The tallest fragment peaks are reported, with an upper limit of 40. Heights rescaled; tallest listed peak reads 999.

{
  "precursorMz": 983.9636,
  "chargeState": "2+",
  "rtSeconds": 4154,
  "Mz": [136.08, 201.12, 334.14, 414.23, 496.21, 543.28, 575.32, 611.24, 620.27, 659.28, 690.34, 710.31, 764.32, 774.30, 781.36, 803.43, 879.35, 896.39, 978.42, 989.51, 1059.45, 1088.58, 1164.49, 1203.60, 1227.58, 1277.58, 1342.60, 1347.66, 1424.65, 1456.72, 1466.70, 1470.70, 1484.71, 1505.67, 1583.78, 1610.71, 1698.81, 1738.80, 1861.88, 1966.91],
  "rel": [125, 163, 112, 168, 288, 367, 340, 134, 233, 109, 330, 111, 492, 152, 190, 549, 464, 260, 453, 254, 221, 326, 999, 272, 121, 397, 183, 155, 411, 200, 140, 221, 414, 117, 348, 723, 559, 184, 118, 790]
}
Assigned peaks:
mz,ion
620.27,y5
764.32,y7
879.35,y8
978.42,y9
1164.49,y10
1277.58,y11
1424.65,y12
1610.71,y14
1738.80,y15
414.23,b4
543.28,b5
690.34,b6
803.43,b7
989.51,b8
1088.58,b9
1203.60,b10
1347.66,b12
1484.71,b13
1583.78,b14
1698.81,b15
1861.88,b16
1466.70,b13-H2O
201.12,a2
1456.72,a13
1966.91,precursor
334.14,GEF internal
136.08,immonium Y
Possible peptides:
1. DLKGEFIWVDGSHVDYS (99%)
Modifications: none
Precursor error: +0.9 ppm
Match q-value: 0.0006
Species: Homo sapiens
Precursor neutral mass: 1965.913 Da
Stretches of unproven order: D1-L2, G11-S12

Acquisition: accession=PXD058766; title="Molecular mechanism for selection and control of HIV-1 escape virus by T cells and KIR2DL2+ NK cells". Species listed for the study: Homo sapiens and Human immunodeficiency virus 1. The sample: strain: CD4.221-C*12:02; material: B lymphoblastoid cells; treatment: HIV-1 NL4-3 PolV472A infection; genotype: virus Pol V472A mutant; time: 3 days post infection; extract: HLA class I peptides (W6/32 immunoprecipitation); fraction: even fraction pool. Keep in mind that nobody digested this sample with a protease before measuring it. Instrument of acquisition: Q Exactive HF.